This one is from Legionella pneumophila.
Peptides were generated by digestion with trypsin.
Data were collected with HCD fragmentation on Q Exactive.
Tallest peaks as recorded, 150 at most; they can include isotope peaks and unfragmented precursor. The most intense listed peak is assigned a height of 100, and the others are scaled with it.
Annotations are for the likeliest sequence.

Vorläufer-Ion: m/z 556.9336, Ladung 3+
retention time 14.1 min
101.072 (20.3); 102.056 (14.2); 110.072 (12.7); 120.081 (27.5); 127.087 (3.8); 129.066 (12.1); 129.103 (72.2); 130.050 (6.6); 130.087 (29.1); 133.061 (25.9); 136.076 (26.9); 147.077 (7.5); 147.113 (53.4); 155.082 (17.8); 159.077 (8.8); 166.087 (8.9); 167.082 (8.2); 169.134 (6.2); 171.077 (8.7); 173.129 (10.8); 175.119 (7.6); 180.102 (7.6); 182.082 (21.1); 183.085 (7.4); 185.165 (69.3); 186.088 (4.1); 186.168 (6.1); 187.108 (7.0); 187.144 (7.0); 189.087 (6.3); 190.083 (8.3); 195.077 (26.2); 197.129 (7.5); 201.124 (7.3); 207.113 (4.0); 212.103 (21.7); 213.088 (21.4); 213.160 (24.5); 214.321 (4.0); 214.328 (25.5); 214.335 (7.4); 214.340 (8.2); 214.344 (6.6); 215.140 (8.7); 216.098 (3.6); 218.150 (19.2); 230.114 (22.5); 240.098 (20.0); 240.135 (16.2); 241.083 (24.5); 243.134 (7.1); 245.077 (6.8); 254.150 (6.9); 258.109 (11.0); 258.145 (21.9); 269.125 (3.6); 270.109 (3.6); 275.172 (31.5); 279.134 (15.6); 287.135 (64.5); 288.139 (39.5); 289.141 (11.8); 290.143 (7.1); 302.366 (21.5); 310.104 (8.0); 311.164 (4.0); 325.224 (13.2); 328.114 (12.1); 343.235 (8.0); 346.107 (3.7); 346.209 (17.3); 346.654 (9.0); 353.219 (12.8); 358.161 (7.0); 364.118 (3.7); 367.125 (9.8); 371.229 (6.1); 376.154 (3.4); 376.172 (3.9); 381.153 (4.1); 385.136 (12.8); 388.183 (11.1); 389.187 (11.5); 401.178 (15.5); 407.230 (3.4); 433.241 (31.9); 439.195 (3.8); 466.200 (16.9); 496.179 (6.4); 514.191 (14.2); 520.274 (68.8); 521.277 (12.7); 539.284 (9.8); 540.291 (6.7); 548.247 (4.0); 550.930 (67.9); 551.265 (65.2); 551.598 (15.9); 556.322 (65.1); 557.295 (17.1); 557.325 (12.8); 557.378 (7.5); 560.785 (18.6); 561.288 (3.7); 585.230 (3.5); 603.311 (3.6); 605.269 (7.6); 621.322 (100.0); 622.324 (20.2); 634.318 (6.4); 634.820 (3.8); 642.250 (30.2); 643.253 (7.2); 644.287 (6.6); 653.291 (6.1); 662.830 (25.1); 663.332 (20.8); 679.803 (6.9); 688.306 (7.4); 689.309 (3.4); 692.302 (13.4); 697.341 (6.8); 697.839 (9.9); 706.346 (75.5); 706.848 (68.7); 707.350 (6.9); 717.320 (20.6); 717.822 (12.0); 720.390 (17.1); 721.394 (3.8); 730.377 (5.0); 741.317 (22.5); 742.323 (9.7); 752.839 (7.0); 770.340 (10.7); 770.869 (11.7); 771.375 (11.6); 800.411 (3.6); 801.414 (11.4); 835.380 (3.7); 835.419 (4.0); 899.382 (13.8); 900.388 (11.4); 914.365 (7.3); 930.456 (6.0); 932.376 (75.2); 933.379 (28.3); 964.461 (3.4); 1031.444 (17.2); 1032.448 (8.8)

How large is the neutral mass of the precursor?
1667.779 Da, from (m/z − 1.00728) × 3.

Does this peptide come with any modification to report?
No, none to report.

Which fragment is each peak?
147.113 y(1), 218.150 y(2), 275.172 y(3), 346.209 y(4), 433.241 y(5), 520.274 y(6), 621.322 y(7), 311.164 y(7)++, 720.390 y(8), 835.419 y(9), 964.461 y(10), 560.785 y(11)++, 634.318 y(12)++, 662.830 y(13)++, 706.346 y(14)++, 770.869 y(15)++, 258.109 b(2), 129.103 y(1)-H2O, 130.087 y(1)-NH3, 201.124 y(2)-NH3, 258.145 y(3)-NH3, 603.311 y(7)-H2O, 697.341 y(14)-H2O++, 697.839 y(14)-NH3++, 240.098 b(2)-H2O, 241.083 b(2)-NH3, 328.114 b(3)-NH3, 385.136 b(4)-NH3, 688.306 b(6)-NH3, 932.376 b(8)-NH3, 466.200 b(8)-H2O++, 1031.444 b(9)-NH3, 653.291 b(12)-H2O++, 717.320 b(14)-H2O++, 752.839 b(15)-H2O++, 101.072 a(1), 230.114 a(2), 550.930 parent-H2O+++, 129.066 internal AG, 159.077 internal SA, 171.077 internal TS-H2O, 189.087 internal TS, 216.098 internal SAG, 245.077 internal ED, 287.135 internal SAGA, 401.178 internal RED, 548.247 internal FRED, 102.056 immonium E, 120.081 immonium F, 521.277 y(6) isotope, 551.265 parent-H2O+++ isotope, 551.598 parent-H2O+++ 2nd isotope, 561.288 y(11)++ isotope, 622.324 y(7) isotope, 634.820 y(12)++ isotope, 663.332 y(13)++ isotope, 689.309 b(6)-NH3 isotope, 706.848 y(14)++ isotope, 707.350 y(14)++ 2nd isotope, 717.822 b(14)-H2O++ isotope, 721.394 y(8) isotope, 771.375 y(15)++ isotope, 933.379 b(8)-NH3 isotope, 1032.448 b(9)-NH3 isotope

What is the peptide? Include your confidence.
1. QESGFREDVTSSAGAK (99%)

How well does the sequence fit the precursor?
Calc. m/z 556.9323, error +2.3 ppm.

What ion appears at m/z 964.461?
m/z 964.461 is assigned as y(10), that is, the last 10 residues (EDVTSSAGAK), charge 1+.

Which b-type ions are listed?
b2.

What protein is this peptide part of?
Transglycosylase SLT domain-containing protein (JBJ86_09060, A0AAN5T0W6), residues 470 to 485 (shared; other genes: 5).